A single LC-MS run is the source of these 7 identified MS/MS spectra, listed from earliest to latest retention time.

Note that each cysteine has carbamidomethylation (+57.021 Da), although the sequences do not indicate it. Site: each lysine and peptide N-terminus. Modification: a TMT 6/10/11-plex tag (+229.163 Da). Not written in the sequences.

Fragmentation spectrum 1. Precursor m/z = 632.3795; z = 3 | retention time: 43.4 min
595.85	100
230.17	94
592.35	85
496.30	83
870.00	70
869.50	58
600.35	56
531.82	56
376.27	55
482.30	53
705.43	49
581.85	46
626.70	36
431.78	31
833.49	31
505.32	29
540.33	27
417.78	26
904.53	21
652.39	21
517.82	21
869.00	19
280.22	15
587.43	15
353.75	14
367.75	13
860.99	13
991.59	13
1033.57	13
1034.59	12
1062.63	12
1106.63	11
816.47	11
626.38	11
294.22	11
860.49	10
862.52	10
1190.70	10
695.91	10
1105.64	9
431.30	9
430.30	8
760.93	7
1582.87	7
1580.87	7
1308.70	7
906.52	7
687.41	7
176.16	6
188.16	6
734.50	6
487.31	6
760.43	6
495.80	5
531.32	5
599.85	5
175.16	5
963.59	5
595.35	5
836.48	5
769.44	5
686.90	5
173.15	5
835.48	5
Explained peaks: cleaved tag 230.17, b1++ 294.22, b2++ 367.75, y1 376.27, b3++ 431.78, y2-H2O 487.31, b4++ 496.30, y2 505.32, b5++ 531.82, b1 587.43, y3 592.35, b6++ 595.85, p-H2O+++ 626.38, p-NH3+++ 626.70, b7++ 652.39, b8-H2O++ 686.90, b8++ 695.91, y4 705.43, b2 734.50, b9++ 760.43, b9++ M+1 760.93, y5-NH3 816.47, y5 833.49, y6 904.53, b4 991.59, y7 1033.57, b5 1062.63, b6 1190.70, y9 1308.70
Leading candidate: KFQEAQLSEK
Assignment confidence: secure
Chemical formula: C77[13C]12H146N17[15N]3O24
Bonds covered: 9 of 9
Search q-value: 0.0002
From protein: Nuclear pore complex protein Nup155 (Nup155, Q99P88)

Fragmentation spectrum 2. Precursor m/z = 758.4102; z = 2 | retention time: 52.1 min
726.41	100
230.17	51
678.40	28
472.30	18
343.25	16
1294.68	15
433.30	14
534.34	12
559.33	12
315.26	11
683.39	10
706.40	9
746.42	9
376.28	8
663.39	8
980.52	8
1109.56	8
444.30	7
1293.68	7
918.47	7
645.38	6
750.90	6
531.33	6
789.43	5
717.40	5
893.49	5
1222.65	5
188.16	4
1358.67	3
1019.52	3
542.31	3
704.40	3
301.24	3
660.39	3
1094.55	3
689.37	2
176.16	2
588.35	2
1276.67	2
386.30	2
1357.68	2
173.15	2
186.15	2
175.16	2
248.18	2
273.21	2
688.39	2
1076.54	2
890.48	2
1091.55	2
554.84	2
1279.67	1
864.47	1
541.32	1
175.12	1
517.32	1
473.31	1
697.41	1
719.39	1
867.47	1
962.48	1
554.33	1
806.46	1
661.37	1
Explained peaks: cleaved tag 230.17, a1 315.26, b1 343.25, y1 376.28, y2 433.30, a2 444.30, b2 472.30, y3-NH3 517.32, a3 531.33, y3 534.34, b3-H2O 541.32, b3 559.33, y4-H2O 645.38, y4 663.39, a4 678.40, b4-H2O 688.39, b4 706.40, p-CH4SO++ 726.41, y5-CH4SO 746.42, b5-CH4SO 789.43, y6-CH4SO 893.49, b6-CH4SO 918.47, y7-CH4SO 980.52, b7-CH4SO 1019.52, b8-CH4SO 1076.54, y8-CH4SO 1109.56
Leading candidate: LESFM(ox)ETGK
Assignment confidence: secure
Chemical formula: C61[13C]8H112N12[15N]2O21S
Bonds covered: 8 of 8
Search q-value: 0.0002

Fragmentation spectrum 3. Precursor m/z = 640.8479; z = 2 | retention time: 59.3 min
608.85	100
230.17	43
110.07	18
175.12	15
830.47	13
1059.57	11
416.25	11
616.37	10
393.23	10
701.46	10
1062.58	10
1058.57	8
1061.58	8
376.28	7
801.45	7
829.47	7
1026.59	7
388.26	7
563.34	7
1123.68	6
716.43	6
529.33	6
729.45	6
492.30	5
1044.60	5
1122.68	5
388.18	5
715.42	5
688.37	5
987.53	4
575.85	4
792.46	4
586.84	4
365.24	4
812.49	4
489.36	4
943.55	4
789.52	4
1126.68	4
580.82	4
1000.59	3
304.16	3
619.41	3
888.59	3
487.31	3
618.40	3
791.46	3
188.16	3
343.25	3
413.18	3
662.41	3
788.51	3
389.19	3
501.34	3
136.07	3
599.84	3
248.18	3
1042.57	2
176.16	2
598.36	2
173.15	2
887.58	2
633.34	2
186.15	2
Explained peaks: y1 175.12, cleaved tag 230.17, y2 304.16, y3-NH3 388.18, a1 388.26, b1 416.25, a2 501.34, b2 529.33, b3-H2O 598.36, p-CH4SO++ 608.85, b3 616.37, y6-CH4SO 688.37, a4 701.46, b4 729.45, y7-CH4SO 801.45, b5-CH4SO 812.49, b7-CH4SO 1042.57
Leading candidate: WISIM(ox)TER
Assignment confidence: probable
Chemical formula: C54[13C]4H94N13[15N]O16S
Bonds covered: 6 of 7
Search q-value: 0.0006

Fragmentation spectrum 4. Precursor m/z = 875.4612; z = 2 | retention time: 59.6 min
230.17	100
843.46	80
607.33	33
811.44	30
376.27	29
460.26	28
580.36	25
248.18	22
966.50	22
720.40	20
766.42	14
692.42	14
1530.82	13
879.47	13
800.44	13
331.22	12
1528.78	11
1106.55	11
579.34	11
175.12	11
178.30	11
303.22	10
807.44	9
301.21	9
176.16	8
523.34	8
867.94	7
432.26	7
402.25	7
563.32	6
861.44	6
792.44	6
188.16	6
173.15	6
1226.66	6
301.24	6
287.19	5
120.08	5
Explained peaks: immonium F 120.08, cleaved tag 230.17, a1 303.22, b1 331.22, y1 376.27, a2 432.26, b2 460.26, y2 523.34, y3 580.36, b3 607.33, b5 807.44, p-CH4SO++ 843.46, y6-CH4SO 879.47, b8-CH4SO 1106.55, y9-CH4SO 1226.66
Leading candidate: TEFISSM(ox)EGFK
Assignment confidence: secure
Chemical formula: C73[13C]8H126N14[15N]2O24S
Bonds covered: 7 of 10
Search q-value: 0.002
From protein: Gamma-glutamyl hydrolase (Ggh, Q9Z0L8)

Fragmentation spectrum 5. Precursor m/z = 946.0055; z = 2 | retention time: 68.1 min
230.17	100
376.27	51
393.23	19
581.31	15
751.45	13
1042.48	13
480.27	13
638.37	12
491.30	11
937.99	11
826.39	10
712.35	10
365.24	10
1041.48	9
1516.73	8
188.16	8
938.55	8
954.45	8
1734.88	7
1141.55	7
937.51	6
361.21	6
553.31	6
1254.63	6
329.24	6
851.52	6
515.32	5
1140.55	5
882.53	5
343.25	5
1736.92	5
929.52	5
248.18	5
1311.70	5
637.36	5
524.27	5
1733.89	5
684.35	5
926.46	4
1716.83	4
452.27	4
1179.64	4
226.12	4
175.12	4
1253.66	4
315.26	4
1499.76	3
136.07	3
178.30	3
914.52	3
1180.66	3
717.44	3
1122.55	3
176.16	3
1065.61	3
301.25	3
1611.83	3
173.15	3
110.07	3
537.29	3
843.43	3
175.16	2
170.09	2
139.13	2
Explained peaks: immonium Y 136.07, cleaved tag 230.17, a1 365.24, y1 376.27, b1 393.23, a2 452.27, b2 480.27, y2 491.30, a3 553.31, b3 581.31, y3 638.37, a4 684.35, b4 712.35, y4 751.45, b5 826.39, a6 926.46, b6 954.45, b7 1041.48, y7 1065.61, b8-H2O 1122.55, b8 1140.55, b8 M+1 1141.55, y8 1179.64
Leading candidate: YSTMNQSVLFDK
Assignment confidence: secure
Chemical formula: C79[13C]8H137N17[15N]2O25S
Bonds covered: 11 of 11
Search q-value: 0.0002
From protein: ATPase family AAA domain-containing protein 2 (Atad2, G3X963)

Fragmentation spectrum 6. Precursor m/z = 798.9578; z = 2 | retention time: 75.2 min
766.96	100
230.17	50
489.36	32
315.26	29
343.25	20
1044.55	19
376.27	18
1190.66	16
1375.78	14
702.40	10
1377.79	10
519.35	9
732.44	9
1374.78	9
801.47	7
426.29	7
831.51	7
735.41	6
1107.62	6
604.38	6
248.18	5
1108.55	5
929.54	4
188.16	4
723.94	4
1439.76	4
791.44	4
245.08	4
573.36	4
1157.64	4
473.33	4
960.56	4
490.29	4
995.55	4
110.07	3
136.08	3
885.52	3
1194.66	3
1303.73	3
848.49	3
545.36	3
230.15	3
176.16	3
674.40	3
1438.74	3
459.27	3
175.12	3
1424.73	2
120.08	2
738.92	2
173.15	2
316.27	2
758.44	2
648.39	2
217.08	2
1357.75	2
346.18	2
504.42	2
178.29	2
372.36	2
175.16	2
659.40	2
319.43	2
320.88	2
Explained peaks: immonium F 120.08, cleaved tag 230.17, a1 315.26, b1 343.25, y1 376.27, b2-CH4SO 426.29, y2 489.36, b2 490.29, b3-CH4SO 573.36, y3 604.38, b4-CH4SO 702.40, y4 732.44, p-CH4SO++ 766.96, b5-CH4SO 801.47, y5 831.51, y6 960.56, b7-CH4SO 1044.55, y7 1107.62, b7 1108.55, b8-CH4SO 1157.64, y8-CH4SO 1190.66
Leading candidate: IM(ox)FEVQDLK
Assignment confidence: secure
Chemical formula: C67[13C]8H123N13[15N]2O20S
Bonds covered: 8 of 8
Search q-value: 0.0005

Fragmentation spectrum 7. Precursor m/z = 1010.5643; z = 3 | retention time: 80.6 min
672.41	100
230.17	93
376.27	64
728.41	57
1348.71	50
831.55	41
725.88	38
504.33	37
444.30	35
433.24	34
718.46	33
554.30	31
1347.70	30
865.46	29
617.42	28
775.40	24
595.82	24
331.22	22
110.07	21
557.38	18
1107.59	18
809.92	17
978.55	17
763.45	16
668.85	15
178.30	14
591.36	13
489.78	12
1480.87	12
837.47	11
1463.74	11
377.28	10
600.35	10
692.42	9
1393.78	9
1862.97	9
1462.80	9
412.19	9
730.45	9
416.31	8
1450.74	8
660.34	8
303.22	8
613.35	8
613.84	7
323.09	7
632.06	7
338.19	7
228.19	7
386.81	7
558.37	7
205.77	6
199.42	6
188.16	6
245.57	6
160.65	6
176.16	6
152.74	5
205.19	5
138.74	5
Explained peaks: immonium H 110.07, cleaved tag 230.17, a1 331.22, y1 376.27, b5++ 433.24, b6++ 489.78, y2 504.33, b7++ 554.30, b8-H2O++ 595.82, b3 600.35, y3 617.42, b9-NH3++ 660.34, b9++ 668.85, y4 718.46, b10++ 725.88, b4 728.41, b11++ 775.40, b12-H2O++ 809.92, y5 831.55, a5 837.47, b5 865.46, b6 978.55, b7 1107.59, b10 1450.74, y11 1480.87
Leading candidate: EQLQHLETQNVSFSSQILTLQK
Assignment confidence: secure
Chemical formula: C128[13C]8H223N33[15N]2O42
Bonds covered: 13 of 21
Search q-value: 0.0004
Looks chimeric with: TLIDPENMLATTNK/2 at m/z 1010.07, with b2 444.30, b3 557.38, y3 591.36, b4 672.41, y5 763.45, y10 1347.70

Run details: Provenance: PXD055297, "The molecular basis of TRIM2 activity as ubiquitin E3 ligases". Species listed for the study: Homo sapiens and Mus musculus. Experimental condition: method: TMT isobaric labelling, high pH reversed-phase fractionation, nanoLC-MS/MS DDA; fraction: fraction 3. Protease: trypsin. Fragmentation technique: HCD.